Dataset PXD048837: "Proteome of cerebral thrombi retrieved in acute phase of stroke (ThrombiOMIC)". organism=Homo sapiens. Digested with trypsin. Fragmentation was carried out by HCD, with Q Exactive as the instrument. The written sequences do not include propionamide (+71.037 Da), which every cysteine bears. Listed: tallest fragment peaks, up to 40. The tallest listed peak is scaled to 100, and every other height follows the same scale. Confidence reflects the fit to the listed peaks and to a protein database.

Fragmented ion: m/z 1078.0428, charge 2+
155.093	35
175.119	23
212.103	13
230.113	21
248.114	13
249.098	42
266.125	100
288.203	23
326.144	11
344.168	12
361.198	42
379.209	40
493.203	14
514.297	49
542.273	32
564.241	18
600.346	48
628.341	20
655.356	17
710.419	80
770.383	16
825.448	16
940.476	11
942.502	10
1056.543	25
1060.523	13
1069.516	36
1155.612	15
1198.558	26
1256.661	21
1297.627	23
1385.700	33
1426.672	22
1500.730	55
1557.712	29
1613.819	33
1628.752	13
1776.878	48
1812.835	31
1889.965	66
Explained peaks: 175.119: y1, 288.203: y2, 600.346: y5, 942.502: y8, 1056.543: y9, 1155.612: y10, 1256.661: y11, 1385.700: y12, 1500.730: y13, 1613.819: y14, 1776.878: y15, 1889.965: y16, 266.125: b2, 379.209: b3, 542.273: b4, 655.356: b5, 770.383: b6, 248.114: b2-H2O, 249.098: b2-NH3, 361.198: b3-H2O
Sequence: HQLYIDETVNS[Formyl]NIPTNLR (0.75); or HQLYIDETVNSNIPT[Formyl]NLR (0.10); or something unlisted (0.15)
Protein: Fibrinogen beta chain (FGB, P02675) | Observed mass: 2154.071 Da